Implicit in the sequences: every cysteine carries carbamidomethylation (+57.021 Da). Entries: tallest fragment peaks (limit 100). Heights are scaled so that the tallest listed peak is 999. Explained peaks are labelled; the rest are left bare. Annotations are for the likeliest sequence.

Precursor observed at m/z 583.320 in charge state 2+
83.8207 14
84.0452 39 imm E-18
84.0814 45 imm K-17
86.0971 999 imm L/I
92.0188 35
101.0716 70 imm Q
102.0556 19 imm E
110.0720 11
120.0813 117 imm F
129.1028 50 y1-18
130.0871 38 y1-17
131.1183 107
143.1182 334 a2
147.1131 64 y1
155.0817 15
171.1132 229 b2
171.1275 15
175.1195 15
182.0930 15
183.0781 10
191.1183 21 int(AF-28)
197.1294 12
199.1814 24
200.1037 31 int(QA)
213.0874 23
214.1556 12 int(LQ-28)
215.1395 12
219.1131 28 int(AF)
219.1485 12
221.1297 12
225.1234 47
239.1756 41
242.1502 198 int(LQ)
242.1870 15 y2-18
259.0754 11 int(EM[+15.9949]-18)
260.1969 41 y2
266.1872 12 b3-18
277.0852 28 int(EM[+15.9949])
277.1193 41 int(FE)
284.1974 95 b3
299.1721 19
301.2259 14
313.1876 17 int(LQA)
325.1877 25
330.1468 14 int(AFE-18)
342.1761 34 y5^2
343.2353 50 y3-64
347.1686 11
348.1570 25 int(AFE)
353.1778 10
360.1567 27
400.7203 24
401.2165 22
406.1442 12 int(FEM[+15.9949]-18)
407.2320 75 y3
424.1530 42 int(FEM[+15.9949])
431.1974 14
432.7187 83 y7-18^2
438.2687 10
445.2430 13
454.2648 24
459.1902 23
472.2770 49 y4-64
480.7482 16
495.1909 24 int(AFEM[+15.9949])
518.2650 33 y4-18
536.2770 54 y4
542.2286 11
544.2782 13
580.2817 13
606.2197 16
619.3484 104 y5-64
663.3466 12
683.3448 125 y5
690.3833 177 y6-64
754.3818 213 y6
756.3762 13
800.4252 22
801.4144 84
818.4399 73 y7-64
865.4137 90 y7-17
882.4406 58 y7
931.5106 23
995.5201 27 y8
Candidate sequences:
1. GLLQAFEM[+15.9949]LK 99%
Molecular formula: C53H88N12O15S | Intensity explained: 82% | Cleavages seen: 8 of 9 | Protein's organism: Sus scrofa

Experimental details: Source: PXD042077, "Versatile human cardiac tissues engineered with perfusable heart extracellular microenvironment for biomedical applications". The sample was sourced from Sus scrofa domesticus. Sample conditions: material: decellularized heart extracellular matrix hydrogel. Digested with trypsin. Spectra were recorded on Q Exactive HF using HCD fragmentation.